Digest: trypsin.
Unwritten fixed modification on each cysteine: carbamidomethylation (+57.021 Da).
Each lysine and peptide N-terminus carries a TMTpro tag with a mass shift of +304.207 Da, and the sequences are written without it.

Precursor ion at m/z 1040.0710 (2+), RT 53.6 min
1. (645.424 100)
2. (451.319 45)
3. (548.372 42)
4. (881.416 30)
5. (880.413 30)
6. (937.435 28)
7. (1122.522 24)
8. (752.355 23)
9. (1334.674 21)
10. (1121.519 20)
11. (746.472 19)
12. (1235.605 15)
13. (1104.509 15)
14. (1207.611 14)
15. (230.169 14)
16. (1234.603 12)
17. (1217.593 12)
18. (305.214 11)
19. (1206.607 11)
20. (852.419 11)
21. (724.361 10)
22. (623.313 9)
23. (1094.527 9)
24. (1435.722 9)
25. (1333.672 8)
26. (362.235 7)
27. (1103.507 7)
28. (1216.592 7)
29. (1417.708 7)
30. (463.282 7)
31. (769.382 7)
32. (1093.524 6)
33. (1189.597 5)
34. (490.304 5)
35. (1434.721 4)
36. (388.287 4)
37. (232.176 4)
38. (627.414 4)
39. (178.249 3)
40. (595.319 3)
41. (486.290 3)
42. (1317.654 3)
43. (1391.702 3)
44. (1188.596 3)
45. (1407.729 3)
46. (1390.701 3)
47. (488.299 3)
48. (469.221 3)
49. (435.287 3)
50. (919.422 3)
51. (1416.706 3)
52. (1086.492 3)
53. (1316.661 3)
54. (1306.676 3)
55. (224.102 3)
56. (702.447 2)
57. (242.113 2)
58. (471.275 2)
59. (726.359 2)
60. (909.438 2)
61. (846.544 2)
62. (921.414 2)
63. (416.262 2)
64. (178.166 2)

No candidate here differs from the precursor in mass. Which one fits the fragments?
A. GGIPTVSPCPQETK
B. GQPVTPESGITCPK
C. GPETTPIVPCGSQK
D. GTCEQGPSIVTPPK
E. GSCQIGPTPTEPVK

Option D: GTCEQGPSIVTPPK. Ion types: b and y; matched: 2 for A, 4 for B, 2 for C, 14 for D and 2 for E.

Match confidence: 99%
Ion assignments:
- 645.424: y3
- 451.319: y1
- 548.372: y2
- 881.416: b5 isotope
- 880.413: b5
- 937.435: b6
- 1122.522: b8 isotope
- 752.355: b4
- 1121.519: b8
- 746.472: y4
- 1235.605: b9 isotope
- 1207.611: a9 isotope
- 1234.603: b9
- 305.214: cleaved tag
- 1206.607: a9
- 852.419: a5
- 724.361: a4
- 623.313: b3
- 1333.672: b10
- 362.235: b1
- 1103.507: b8-H2O
- 1216.592: b9-H2O
- 463.282: b2
- 1093.524: a8
- 1434.721: b11
- 627.414: y3-H2O
- 595.319: a3
- 435.287: a2
- 919.422: b6-H2O
- 1416.706: b11-H2O
- 224.102: GPS-H2O internal
- 242.113: GPS internal
- 909.438: a6